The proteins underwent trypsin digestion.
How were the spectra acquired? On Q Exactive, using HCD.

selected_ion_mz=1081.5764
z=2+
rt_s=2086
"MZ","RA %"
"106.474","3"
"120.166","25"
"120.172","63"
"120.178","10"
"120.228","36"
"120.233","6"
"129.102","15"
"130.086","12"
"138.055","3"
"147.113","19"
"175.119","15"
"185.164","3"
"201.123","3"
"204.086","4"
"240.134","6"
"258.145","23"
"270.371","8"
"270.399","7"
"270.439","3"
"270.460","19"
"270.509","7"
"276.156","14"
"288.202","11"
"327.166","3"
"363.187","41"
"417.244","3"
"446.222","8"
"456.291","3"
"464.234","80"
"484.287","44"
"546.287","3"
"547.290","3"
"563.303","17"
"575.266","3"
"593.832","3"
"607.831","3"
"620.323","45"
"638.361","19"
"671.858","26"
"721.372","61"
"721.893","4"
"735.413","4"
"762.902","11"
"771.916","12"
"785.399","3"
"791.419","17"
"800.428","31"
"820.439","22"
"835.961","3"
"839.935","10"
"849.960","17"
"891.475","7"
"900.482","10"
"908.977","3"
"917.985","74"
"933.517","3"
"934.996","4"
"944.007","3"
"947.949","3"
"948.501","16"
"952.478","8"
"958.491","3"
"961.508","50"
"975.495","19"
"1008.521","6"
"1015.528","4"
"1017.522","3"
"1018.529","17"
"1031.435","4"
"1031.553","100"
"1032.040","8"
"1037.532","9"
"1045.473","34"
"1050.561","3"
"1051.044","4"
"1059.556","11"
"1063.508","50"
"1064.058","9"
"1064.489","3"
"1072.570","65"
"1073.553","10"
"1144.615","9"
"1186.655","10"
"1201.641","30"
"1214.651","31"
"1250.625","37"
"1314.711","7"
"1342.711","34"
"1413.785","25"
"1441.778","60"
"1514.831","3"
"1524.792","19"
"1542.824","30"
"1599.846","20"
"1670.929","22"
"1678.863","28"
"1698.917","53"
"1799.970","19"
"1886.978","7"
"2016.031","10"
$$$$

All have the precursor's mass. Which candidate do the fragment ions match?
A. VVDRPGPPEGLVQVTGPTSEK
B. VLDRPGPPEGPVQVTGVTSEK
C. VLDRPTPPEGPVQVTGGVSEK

B, sequence VLDRPGPPEGPVQVTGVTSEK.

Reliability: secure
Peak assignments: {"147.11": "y(1)", "276.16": "y(2)", "363.19": "y(3)", "464.23": "y(4)", "563.30": "y(5)", "620.32": "y(6)", "721.37": "y(7)", "820.44": "y(8)", "948.50": "y(9)", "1144.62": "y(11)", "1201.64": "y(12)", "1524.79": "y(15)", "762.90": "y(15)²⁺", "1678.86": "y(17)", "839.94": "y(17)²⁺", "917.99": "y(18)²⁺", "975.50": "y(19)²⁺", "1032.04": "y(20)²⁺", "484.29": "b(4)", "638.36": "b(6)", "735.41": "b(7)", "961.51": "b(9)", "1018.53": "b(10)", "1214.65": "b(12)", "607.83": "b(12)²⁺", "1342.71": "b(13)", "671.86": "b(13)²⁺", "1441.78": "b(14)", "1542.82": "b(15)", "771.92": "b(15)²⁺", "1599.85": "b(16)", "800.43": "b(16)²⁺", "1698.92": "b(17)", "849.96": "b(17)²⁺", "1799.97": "b(18)", "900.48": "b(18)²⁺", "1886.98": "b(19)", "944.01": "b(19)²⁺", "2016.03": "b(20)", "1008.52": "b(20)²⁺", "129.10": "y(1)-H2O", "130.09": "y(1)-NH3", "258.15": "y(2)-H2O", "446.22": "y(4)-H2O", "908.98": "y(18)-H2O²⁺", "891.48": "b(18)-H2O²⁺", "935.00": "b(19)-H2O²⁺", "185.16": "a(2)", "456.29": "a(4)", "933.52": "a(9)", "1186.66": "a(12)", "1314.71": "a(13)", "1413.79": "a(14)", "1514.83": "a(15)", "1670.93": "a(17)", "1072.57": "precursor-H2O²⁺", "201.12": "internal-VT"}